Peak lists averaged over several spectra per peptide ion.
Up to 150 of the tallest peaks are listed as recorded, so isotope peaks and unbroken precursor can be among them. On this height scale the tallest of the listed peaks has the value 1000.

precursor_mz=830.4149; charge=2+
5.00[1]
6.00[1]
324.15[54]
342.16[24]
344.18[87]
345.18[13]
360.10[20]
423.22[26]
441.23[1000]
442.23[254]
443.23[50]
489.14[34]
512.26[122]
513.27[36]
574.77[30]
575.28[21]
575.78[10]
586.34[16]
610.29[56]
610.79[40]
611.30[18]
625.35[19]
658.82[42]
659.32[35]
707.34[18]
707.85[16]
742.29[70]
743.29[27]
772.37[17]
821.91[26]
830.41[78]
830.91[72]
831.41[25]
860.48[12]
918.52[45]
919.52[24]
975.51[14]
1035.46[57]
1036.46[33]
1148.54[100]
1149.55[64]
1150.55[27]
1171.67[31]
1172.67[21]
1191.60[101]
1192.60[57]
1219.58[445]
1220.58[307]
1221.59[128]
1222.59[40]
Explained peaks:
- 344.18: y3
- 441.23: y4
- 512.26: y5
- 625.35: y6
- 918.52: y9
- 1171.67: y11
- 586.34: y11 2+
- 360.10: b3
- 489.14: b4
- 742.29: b6
- 1035.46: b9
- 1148.54: b10
- 574.77: b10 2+
- 1219.58: b11
- 610.29: b11 2+
- 658.82: b12 2+
- 707.34: b13 2+
- 423.22: y4-H2O
- 830.41: precursor 2+
- 324.15: internal PPE
- 345.18: y3 13C
- 442.23: y4 13C
- 443.23: y4 13C2
- 513.27: y5 13C
- 575.28: b10 2+ 13C
- 575.78: b10 2+ 13C2
- 610.79: b11 2+ 13C
- 611.30: b11 2+ 13C2
- 659.32: b12 2+ 13C
- 707.85: b13 2+ 13C
- 743.29: b6 13C
- 830.91: precursor 2+ 13C
- 831.41: precursor 2+ 13C2
- 919.52: y9 13C
- 1036.46: b9 13C
- 1149.55: b10 13C
- 1150.55: b10 13C2
- 1172.67: y11 13C
- 1220.58: b11 13C
- 1221.59: b11 13C2
- 1222.59: b11 13C3
Best hit: DEDEPRPPVLAPPEV (prob. 99%)
Molecular formula: C73H114N18O26 | Intensity explained: 93% | Cleavages seen: 8 of 14 | Residues the ladder does not order: D1-D3, P5-R6, P7-V9, E14-V15

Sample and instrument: Biological source: Zea mays. Fragmentation | CID.